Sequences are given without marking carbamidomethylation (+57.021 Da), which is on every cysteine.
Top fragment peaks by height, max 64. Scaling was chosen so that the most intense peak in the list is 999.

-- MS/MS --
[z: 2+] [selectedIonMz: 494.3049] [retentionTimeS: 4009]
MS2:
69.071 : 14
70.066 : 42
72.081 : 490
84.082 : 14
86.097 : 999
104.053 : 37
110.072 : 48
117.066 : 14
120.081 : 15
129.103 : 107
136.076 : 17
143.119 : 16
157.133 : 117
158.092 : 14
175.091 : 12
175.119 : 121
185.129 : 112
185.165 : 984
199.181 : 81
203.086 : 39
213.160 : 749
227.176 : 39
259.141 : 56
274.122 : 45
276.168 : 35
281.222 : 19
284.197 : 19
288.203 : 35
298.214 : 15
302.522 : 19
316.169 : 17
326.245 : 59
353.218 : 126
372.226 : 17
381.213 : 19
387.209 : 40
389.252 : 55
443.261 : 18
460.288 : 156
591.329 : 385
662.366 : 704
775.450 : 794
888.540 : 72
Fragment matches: imm. L/I 86.097 | a2 185.165 | y7 775.450 | b2 213.160 | y6 662.366 | imm. V 72.081 | y5 591.329 | y4 460.288 | y1 175.119 | int IA-CO 157.133 | int IA 185.129 | int LI-CO 199.181 | y8 888.540 | b3 326.245 | y2-NH3 259.141 | y3 389.252 | int AMA 274.122 | int IAMA 387.209 | int AM 203.086 | int LI 227.176 | imm. M 104.053 | y2 276.168 | y4-NH3 443.261 | y3-NH3 372.226 | int IAM 316.169 | int LIA 298.214 | y1-NH3 158.092 | int AM-CO 175.091
Shortlist:
1) VLIAMALTR [99%]
Mods: none
Precursor mass error: +0.6 ppm
Explained intensity: 92%
Backbone bonds with an ion: 8 of 8
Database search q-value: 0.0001
Observed mass: 986.595 Da
Stretches of unproven order: none

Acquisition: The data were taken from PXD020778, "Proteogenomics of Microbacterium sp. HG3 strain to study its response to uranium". The sample derives from Microbacterium sp. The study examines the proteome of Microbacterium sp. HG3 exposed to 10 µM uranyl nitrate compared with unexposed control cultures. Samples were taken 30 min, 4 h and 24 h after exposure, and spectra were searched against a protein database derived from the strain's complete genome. Recorded for this sample: strain: HG3. Peptides were generated by digestion with trypsin. Mass spectrometer: Q Exactive HF.